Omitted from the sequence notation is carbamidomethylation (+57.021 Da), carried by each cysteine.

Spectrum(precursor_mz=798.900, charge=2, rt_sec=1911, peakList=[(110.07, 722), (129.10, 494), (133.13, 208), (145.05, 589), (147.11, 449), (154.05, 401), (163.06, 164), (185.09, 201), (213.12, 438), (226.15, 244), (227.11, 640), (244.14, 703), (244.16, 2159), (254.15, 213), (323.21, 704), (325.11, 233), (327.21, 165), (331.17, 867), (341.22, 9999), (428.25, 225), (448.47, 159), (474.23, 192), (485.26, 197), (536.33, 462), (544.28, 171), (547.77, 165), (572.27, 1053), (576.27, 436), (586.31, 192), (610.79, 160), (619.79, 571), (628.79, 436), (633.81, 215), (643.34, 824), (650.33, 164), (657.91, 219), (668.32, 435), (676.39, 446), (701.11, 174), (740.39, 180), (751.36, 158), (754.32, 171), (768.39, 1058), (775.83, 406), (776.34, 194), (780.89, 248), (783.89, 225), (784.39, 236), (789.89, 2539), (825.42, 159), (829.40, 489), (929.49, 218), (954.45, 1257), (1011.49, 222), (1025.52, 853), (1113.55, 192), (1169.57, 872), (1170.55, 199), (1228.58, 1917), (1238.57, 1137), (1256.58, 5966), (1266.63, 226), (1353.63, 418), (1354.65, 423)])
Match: SRSPGSPVGEGTGSPPK, 0.99
Chemical formula: C66H109N21O25
Monoisotopic mass: 1595.7903 Da
Explained intensity: 84%
Bonds covered: 11 of 16
Protein: Alpha-adducin (ADD1, P35611)
Residues the ladder does not order: S1-R2, P4-S6, P7-V8, T12-G13
Assignments: 147.11: y1, 244.16: y2, 341.22: y3, 428.25: y4, 586.31: y6, 643.34: y7, 829.40: y9, 1025.52: y11, 1266.63: y14, 633.81: y14(2+), 244.14: b2, 331.17: b3, 572.27: b6, 768.39: b8, 825.42: b9, 954.45: b10, 1011.49: b11, 1169.57: b13, 1256.58: b14, 628.79: b14(2+), 1353.63: b15, 129.10: y1-18, 226.15: y2-18, 323.21: y3-18, 227.11: b2-17, 751.36: b8-17, 547.77: b12-18(2+), 576.27: b13-18(2+), 1238.57: b14-18, 619.79: b14-18(2+), 668.32: b15-18(2+), 544.28: a6, 1228.58: a14, 789.89: precursor-18(2+), 185.09: SP internal, 254.15: PVG internal, 1354.65: b15 iso1

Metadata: Species of origin: Homo sapiens. Experimental condition: material: cultured cells; method: SILAC triplex (light, medium, heavy), Q Exactive HCD DDA; mixed cell types: embryonic stem cells, embryonic stem cell-derived MSC, bone marrow-derived MSC; extract: chromatin-bound protein fraction; fraction: 12. Cleavage enzyme: trypsin. How were the ions fragmented? By HCD.